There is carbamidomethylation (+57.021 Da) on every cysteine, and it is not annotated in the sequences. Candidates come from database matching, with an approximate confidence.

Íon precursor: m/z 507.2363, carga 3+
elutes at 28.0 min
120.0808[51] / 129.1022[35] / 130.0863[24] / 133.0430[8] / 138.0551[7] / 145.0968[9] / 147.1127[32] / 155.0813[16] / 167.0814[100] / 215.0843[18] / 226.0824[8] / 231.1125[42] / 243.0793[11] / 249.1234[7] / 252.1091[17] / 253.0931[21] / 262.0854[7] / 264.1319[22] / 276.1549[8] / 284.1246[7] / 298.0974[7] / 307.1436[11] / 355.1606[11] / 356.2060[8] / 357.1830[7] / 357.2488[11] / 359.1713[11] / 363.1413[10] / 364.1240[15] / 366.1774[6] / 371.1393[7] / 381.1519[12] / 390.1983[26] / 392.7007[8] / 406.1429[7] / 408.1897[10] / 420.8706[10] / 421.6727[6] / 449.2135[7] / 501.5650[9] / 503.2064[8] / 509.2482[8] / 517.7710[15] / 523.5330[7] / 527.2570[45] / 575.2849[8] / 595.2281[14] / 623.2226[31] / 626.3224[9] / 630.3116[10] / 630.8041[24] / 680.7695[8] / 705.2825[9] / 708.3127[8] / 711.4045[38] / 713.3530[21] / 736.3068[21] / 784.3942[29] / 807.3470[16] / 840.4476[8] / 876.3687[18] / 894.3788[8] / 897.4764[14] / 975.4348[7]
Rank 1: (pyro)-EMQDHLASVHNEK (0.70)
Fragment assignments:
527.2570	y4
129.1022	y1-H2O
147.1127	y1
623.2226	b5
784.3942	y7
390.1983	y3
630.8041	y11-NH3²⁺
130.0863	y1-NH3
264.1319	y4²⁺
713.3530	y6
736.3068	b6
253.0931	internal DH
215.0843	a2
876.3687	b8-H2O
252.1091	internal HN
807.3470	b7
517.7710	y9²⁺
595.2281	a5
897.4764	y8
381.1519	internal QDH
243.0793	b2
630.3116	y11-H2O²⁺
626.3224	y5
501.5650	precursor-NH3³⁺
276.1549	y2
708.3127	a6
575.2849	y10²⁺
894.3788	b8
509.2482	y4-H2O
392.7007	y7²⁺
975.4348	b9-H2O
371.1393	b3
357.1830	y6²⁺
366.1774	internal DHL

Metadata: In terms of species, the sample is from Trichoplusia ni. The sample: strain: High Five cells; material: purified recombinant human UBR4/KCMF1/CALM1 complex with copurified insect proteins; extract: HisTrap affinity and size-exclusion purification. Peptides were generated by digestion with trypsin. Instrument: Orbitrap Exploris 480, HCD.